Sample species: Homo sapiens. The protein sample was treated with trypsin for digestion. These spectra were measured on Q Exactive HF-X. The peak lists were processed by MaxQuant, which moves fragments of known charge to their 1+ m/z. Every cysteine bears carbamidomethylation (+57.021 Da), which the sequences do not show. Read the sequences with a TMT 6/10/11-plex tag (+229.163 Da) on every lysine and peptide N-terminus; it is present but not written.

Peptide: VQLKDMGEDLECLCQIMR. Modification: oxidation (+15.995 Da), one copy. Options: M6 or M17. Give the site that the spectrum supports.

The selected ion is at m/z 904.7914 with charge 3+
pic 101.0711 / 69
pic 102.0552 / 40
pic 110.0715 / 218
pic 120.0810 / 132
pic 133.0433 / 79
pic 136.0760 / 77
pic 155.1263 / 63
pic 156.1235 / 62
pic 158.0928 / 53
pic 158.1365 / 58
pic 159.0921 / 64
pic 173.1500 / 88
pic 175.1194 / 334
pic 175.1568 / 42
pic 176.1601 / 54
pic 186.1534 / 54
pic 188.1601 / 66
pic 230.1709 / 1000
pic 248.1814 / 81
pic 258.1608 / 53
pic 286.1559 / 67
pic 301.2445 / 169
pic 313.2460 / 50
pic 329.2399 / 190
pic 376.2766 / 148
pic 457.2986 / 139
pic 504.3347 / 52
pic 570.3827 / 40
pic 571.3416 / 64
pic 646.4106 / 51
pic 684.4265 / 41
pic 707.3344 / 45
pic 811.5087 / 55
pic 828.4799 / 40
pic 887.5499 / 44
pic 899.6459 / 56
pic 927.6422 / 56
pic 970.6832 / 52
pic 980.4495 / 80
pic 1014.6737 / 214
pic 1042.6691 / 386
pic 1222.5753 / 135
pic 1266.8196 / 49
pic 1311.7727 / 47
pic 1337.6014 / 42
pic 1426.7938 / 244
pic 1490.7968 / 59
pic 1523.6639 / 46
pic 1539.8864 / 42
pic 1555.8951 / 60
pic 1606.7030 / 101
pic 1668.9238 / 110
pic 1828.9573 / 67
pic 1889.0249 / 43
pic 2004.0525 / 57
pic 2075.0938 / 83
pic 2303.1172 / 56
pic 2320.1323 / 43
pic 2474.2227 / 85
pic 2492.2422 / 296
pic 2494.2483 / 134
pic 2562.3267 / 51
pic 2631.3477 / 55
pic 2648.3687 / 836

Putting the modification on M6 matches y7 at 980.4495, y9 at 1222.5753 and b9 at 1490.7968; putting it on M17 does not. VQLKDM[Oxidation]GEDLECLCQIMR, modified at M6.

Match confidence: 0.99
Assigned peaks: 230.1709 intact tag, 1042.6691 b5, 175.1194 y1, 1426.7938 b9-64, 1014.6737 a5, 329.2399 b1, 301.2445 a1, 457.2986 b2, 1222.5753 y9, 1668.9238 b11-64, 1606.7030 y13-64, 980.4495 y7, 133.0433 immonium C(cam), 101.0711 immonium Q, 1828.9573 b12-64, 1490.7968 b9, 927.6422 b4, 899.6459 a4, 158.0928 y1-17, 1311.7727 b8-64, 1523.6639 y12, 707.3344 y5, 2320.1323 y17-64, 1539.8864 b10-64, 1337.6014 y10, 570.3827 b3, 102.0552 immonium E